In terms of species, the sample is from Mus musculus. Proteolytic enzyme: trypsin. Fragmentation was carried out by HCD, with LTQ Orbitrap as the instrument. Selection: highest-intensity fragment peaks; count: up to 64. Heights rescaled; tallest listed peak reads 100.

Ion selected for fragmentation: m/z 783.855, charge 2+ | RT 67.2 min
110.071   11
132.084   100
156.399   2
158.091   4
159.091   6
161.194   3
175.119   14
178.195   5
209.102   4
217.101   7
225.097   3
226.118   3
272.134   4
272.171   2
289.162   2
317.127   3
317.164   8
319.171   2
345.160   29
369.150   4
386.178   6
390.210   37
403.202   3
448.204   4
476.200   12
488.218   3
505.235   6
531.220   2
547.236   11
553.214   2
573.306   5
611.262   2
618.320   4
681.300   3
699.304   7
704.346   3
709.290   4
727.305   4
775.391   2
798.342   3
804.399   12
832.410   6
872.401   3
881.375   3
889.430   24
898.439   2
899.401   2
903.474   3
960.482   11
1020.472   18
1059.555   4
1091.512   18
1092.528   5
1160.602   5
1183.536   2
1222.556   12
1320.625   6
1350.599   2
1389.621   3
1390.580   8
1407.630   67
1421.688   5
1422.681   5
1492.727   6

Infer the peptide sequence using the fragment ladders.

The 2+ precursor ion, m/z 783.855, has neutral mass 1565.695 Da.

y ladder (C-terminus first), start = water + proton (19.018):
y1 175.119: +156.101 = R
y2 289.162: +114.043 = N
y3 403.202: +114.040 = N
y5 573.306: +170.104 = maybe A + V, or G + L/I; order not shown
y6 704.346: +131.040 = M
y7 775.391: +71.045 = A
y8 832.410: +57.019 = G
y9 889.430: +57.020 = G
y10 1020.472: +131.042 = M
y11 1091.512: +71.040 = A
y12 1222.556: +131.044 = M
y13 1350.599: +128.043 = Q
y14 1407.630: +57.031 = G
Last y ion to whole peptide (MH+): 159.07 = M with the terminal +28.03

b ions: N-terminus first, starting mass one proton (1.007):
b2 217.101: +216.094 = maybe D + T, or E + S; order not shown
b3 345.160: +128.059 = Q
b4 476.200: +131.040 = M
b5 547.236: +71.036 = A

Together the steps give (me2)-MGQMAMGGAM[170.104]NNR, with each open stretch written as its mass.

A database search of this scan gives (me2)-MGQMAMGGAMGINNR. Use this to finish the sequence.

170.104 = GI (calculated 170.106)
Peptide mass: 1565.693 Da (calculated).

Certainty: fairly confident
Peak annotations: a1 at 132.084; y1-NH3 at 158.091; y1 at 175.119; b2 at 217.101; y2-NH3 at 272.134; y2 at 289.162; internal GQM at 317.127; a3 at 317.164; b3 at 345.160; y3-NH3 at 386.178; y3 at 403.202; a4 at 448.204; b4 at 476.200; b5 at 547.236; y5 at 573.306; y6 at 704.346; y7 at 775.391; y8 at 832.410; y9-NH3 at 872.401; y9 at 889.430; y10 at 1020.472; y11 at 1091.512; y12 at 1222.556; y13 at 1350.599; y14 at 1407.630